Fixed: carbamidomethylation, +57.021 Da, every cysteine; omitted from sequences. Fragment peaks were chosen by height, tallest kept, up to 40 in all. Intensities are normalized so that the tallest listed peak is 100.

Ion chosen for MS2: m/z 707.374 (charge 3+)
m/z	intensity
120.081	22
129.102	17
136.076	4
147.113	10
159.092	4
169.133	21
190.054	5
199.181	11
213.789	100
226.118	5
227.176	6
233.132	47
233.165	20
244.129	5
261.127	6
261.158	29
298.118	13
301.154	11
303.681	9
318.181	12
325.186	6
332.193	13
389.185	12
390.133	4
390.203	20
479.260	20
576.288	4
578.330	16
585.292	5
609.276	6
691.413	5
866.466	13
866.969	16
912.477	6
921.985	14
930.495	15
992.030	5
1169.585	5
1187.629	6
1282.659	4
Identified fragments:
F immonium 120.08
y1-H2O 129.10
y1 147.11
int. LL-CO 199.18
int. LL 227.18
a2 233.13
y2-NH3 244.13
b2 261.13
y2 261.16
int. VFA 318.18
b3-CH4SO 325.19
y3 332.19
b3 389.19
y4 479.26
y5 578.33
b10(2+) 609.28
y6 691.41
y15(2+) 866.47
y15(2+) iso1 866.97
Proposed peptide: M(+15.99)LQEDELRDAVLLVFANK - confident
PTMs: oxidation on M1 | Elemental formula: C93H154N24O30S | Bonds covered: 9 of 17 | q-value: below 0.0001 | Neutral mass: 2119.100 Da

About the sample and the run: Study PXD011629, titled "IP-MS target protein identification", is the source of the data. Sample conditions: material: SDS-PAGE gel band of immunoprecipitate; treatment: immunoprecipitation with monoclonal antibody; extract: antibody pull-down, in-gel digest. The proteins were cleaved with trypsin. Spectra were acquired by HCD fragmentation.